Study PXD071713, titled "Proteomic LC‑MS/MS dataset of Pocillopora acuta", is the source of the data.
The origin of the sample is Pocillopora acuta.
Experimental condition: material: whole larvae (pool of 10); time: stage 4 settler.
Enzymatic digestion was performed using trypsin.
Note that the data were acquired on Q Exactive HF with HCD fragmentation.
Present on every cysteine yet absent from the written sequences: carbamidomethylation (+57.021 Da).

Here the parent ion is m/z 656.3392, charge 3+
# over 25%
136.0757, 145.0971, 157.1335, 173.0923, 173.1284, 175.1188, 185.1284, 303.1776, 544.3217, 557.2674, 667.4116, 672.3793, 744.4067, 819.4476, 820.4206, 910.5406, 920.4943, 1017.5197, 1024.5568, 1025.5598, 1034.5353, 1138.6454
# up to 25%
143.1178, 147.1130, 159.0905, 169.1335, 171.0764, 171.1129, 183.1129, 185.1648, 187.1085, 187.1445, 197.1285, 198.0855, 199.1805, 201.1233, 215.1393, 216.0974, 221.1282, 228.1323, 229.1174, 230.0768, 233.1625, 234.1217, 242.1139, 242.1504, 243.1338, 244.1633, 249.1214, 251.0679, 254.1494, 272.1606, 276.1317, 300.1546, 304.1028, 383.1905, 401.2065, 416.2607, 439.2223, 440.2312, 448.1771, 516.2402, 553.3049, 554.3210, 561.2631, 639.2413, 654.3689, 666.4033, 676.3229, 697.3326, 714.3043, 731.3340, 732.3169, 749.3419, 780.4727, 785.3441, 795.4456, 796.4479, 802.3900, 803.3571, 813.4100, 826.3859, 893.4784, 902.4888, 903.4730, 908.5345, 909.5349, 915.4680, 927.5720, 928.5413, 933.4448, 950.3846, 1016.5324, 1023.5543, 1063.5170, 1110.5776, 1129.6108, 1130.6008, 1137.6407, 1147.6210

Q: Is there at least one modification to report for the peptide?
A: No, there is none to report.

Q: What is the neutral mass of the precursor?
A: Result 1965.996 Da; calc: (m/z − 1.00728) × 3.

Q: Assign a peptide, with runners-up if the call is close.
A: LADNFSTALNTFQQLQR (very strong)

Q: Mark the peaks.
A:
- y1, 175.12
- y2, 303.18
- y3, 416.26
- y4, 544.32
- y5, 672.38
- y6, 819.45
- y7, 920.49
- y8, 1034.54
- y9, 1147.62
- b2, 185.13
- b3, 300.15
- b5, 561.26
- b7, 749.34
- y7-H2O, 902.49
- y7-NH3, 903.47
- y8-H2O, 1016.53
- y8-NH3, 1017.52
- y9-H2O, 1129.61
- y9-NH3, 1130.60
- b7-H2O, 731.33
- b7-NH3, 732.32
- b8-NH3, 803.36
- a2, 157.13
- a3, 272.16

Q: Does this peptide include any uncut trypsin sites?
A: There are none.

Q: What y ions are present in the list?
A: y1, y2, y3, y4, y5, y6, y7, y8 and y9.

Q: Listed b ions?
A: b2, b3, b5 and b7.